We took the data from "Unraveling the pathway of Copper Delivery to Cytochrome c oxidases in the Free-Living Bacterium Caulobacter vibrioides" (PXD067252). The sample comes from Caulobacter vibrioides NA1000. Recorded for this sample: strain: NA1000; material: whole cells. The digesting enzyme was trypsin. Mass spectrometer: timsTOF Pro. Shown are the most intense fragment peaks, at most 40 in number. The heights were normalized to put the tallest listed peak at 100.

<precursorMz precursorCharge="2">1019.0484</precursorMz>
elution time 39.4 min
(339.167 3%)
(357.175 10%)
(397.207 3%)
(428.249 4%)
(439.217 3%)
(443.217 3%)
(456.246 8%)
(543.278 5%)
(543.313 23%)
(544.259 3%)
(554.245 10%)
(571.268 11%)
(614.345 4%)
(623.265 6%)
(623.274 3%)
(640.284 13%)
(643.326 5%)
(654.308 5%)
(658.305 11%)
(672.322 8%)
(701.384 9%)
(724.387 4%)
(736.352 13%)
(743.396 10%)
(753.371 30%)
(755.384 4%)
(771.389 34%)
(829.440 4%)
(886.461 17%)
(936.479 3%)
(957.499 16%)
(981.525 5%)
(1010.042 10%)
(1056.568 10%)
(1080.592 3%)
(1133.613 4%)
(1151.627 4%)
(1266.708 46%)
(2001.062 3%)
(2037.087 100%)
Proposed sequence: QVEVDSLPIVAGQSAPDIAK
ID confidence: very strong
Calculated mass: 2036.0790 Da
Precursor mass error: +1.6 ppm
Backbone bonds with an ion: 12 of 19
Source protein: Signal recognition particle protein (srp, A0A0H3CCF4)
Location: 155-174
Observed mass: 2036.082 Da
Stretches of unproven order: Q1-E3, P8-I9, P16-K20
Peaks accounted for: b3-H2O = 339.167; b3 = 357.175; APDI internal = 397.207; y4-H2O = 428.249; b4-NH3 = 439.217; VEVD internal = 443.217; b4 = 456.246; a5 = 543.278; y5 = 543.313; b5-NH3 = 554.245; b5 = 571.268; y6 = 614.345; b6 = 658.305; y7 = 701.384; a7 = 743.396; b7-H2O = 753.371; b7 = 771.389; y8 = 829.440; y9 = 886.461; y10 = 957.499; b9 = 981.525; parent-H2O^2 = 1010.042; y11 = 1056.568; b10 = 1080.592; b11-H2O = 1133.613; b11 = 1151.627; y13 = 1266.708; parent = 2037.087